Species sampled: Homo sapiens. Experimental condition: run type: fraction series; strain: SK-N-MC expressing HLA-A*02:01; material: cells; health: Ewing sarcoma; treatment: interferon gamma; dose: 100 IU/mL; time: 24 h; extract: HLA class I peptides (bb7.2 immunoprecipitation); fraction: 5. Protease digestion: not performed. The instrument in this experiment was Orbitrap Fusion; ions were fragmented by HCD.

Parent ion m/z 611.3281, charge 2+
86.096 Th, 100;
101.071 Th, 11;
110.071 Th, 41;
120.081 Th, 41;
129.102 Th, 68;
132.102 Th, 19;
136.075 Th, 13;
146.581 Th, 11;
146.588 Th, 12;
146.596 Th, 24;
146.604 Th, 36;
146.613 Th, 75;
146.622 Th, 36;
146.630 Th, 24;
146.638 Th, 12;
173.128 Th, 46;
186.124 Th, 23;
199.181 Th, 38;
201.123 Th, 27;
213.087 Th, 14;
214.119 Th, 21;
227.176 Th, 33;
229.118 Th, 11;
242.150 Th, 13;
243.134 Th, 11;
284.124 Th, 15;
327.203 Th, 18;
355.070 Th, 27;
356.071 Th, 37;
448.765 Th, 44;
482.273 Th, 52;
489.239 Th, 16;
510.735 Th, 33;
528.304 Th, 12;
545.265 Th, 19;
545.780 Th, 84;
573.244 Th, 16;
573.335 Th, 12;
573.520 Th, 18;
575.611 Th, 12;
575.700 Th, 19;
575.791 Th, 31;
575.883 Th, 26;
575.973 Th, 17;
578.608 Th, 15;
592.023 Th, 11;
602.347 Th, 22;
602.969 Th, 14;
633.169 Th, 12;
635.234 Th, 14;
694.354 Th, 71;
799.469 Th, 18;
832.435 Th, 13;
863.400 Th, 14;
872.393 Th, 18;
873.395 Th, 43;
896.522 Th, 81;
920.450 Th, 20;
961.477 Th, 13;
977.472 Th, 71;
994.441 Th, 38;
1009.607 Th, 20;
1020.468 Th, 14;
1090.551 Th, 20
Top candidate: RLPDPDPEGLL
How sure: 99%
PTMs: none; Formula: C54H88N14O18; Precursor error: +1.3 ppm; Intensity explained: 28%; Bonds covered: 5 of 10; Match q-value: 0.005; Protein match: Homeobox protein SIX5 (SIX5, Q8N196); Measured neutral mass: 1220.642 Da
Peak labels: 86.10 -> imm L/I | 545.78 -> b10²⁺ | 694.35 -> b6 | 977.47 -> b9 | 482.27 -> b4 | 227.18 -> y2-H2O | 920.45 -> b8 | 1090.55 -> b10 | 132.10 -> y1 | 489.24 -> b9²⁺ | 284.12 -> int. PEG | 528.30 -> y5